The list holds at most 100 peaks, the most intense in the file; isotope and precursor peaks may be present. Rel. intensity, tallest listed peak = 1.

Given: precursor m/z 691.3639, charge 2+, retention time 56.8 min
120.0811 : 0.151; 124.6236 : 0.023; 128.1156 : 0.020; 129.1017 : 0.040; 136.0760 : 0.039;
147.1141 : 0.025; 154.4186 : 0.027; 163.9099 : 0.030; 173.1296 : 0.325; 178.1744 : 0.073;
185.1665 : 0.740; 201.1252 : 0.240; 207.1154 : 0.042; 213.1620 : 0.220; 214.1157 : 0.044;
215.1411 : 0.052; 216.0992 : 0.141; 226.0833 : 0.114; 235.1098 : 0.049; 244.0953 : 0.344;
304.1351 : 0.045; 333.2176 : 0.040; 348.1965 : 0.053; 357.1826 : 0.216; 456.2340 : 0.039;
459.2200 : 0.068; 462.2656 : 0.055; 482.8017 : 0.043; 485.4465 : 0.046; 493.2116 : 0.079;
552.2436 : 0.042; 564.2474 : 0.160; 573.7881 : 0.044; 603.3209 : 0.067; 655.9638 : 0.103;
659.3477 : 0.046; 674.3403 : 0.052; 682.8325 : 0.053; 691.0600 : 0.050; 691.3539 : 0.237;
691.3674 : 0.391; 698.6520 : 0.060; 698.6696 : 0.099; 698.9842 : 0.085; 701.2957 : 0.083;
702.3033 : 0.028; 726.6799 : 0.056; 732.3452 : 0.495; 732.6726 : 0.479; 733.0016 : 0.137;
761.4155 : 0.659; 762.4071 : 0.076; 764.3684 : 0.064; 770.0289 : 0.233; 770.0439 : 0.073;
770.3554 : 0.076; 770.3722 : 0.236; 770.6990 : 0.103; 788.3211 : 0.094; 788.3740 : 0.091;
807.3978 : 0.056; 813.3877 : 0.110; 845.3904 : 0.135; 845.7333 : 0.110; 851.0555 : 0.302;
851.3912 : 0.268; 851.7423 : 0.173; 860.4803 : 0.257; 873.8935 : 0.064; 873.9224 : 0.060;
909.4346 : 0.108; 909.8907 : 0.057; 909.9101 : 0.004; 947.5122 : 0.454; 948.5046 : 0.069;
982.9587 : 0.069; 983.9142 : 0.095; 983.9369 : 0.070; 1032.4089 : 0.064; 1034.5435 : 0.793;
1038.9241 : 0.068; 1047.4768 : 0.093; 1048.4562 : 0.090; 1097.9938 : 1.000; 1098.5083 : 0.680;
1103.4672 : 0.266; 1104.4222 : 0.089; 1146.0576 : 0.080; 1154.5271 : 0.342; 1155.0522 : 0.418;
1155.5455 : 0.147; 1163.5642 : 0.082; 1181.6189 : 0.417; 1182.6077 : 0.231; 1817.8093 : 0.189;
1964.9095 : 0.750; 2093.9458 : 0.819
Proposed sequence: SLFSSVGEIESVK (99%)
PTMs: none; Intensity explained: 23%; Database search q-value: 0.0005; Taxon: Drosophila melanogaster; Neutral mass: 1380.713 Da; Residues the ladder does not order: S1-L2, G7-E8, S11-V12
Fragment assignments: 1034.5435 -> y10, 761.4155 -> y7, 947.5122 -> y9, 1181.6189 -> y11, 691.3674 -> prec 2+, 173.1296 -> a2, 860.4803 -> y8, 201.1252 -> b2, 120.0811 -> imm. F, 603.3209 -> b6-H2O, 807.3978 -> b8, 462.2656 -> y4, 348.1965 -> b3, 333.2176 -> y3, 147.1141 -> y1

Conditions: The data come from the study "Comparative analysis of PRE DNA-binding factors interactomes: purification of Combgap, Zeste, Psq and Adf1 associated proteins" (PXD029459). organism=Drosophila melanogaster. Affinity purification coupled to mass spectrometry was used to identify proteins associated with four Polycomb Response Element DNA-binding factors (Combgap, Psq, Zeste and Adf1) in Drosophila. Nuclear extracts from S2 cells were immunoprecipitated with polyclonal antibodies against each factor or with non-immune rabbit IgG as a control, each in triplicate. Digested with trypsin. The spectra were recorded on Orbitrap Fusion Lumos.